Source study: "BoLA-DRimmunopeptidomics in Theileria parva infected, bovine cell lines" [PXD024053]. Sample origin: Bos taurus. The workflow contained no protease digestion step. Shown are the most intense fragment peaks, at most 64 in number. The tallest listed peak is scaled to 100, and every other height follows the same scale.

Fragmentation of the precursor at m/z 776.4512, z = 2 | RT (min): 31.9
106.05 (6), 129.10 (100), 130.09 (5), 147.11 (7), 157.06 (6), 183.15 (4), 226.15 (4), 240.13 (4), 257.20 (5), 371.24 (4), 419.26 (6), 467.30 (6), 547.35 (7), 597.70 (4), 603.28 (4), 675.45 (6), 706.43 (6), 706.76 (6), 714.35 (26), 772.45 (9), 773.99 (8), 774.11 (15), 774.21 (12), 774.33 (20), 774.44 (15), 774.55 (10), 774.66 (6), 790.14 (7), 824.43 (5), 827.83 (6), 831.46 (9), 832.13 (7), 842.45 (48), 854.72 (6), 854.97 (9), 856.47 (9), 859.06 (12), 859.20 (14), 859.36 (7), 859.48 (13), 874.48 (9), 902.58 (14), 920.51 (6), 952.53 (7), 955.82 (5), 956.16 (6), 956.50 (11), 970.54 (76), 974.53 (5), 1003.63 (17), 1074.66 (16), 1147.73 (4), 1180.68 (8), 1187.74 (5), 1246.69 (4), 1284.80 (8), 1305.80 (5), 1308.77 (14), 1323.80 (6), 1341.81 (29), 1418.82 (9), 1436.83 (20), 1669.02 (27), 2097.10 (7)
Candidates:
1) (+42.01)-SGREGGKKKPLKQP | probable, 90%
Modifications: acetylation on the N-terminus
Chemical formula: C67H118N22O20
Calculated mass: 1550.8893 Da
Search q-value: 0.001
Peak identities:
371.24,int GGKK
467.30,y4-H2O
714.35,b7
824.43,b8-H2O
842.45,b8
952.53,b9-H2O
970.54,b9
1180.68,b11
1308.77,b12
1418.82,b13-H2O
1436.83,b13